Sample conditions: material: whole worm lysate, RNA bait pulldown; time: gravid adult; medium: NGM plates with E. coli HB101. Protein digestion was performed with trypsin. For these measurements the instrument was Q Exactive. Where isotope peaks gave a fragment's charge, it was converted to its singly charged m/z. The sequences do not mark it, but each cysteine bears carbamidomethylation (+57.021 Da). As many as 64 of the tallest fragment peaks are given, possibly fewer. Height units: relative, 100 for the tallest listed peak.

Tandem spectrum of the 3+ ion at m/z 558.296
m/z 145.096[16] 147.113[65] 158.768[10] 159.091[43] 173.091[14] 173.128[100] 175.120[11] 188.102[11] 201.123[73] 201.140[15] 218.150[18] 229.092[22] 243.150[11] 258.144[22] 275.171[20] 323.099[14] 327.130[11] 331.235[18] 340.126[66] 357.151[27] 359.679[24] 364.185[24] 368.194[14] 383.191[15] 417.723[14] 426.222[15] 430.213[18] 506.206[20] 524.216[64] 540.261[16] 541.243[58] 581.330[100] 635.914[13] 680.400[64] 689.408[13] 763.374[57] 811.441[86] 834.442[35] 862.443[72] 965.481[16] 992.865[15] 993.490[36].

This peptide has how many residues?
14 amino acid residues.

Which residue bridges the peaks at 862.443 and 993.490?
Gap of 131.047 observed, consistent with residue mass 131.040 for methionine (M).

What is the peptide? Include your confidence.
NTLRDYVMVSYLAK
Probability correct: 99%

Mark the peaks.
147.113: y(1)
218.150: y(2)
331.235: y(3)
581.330: y(5)
680.400: y(6)
811.441: y(7)
763.374: b(6)
862.443: b(7)
993.490: b(8)
201.123: y(2)-17
188.102: a(2)
364.185: int. SYL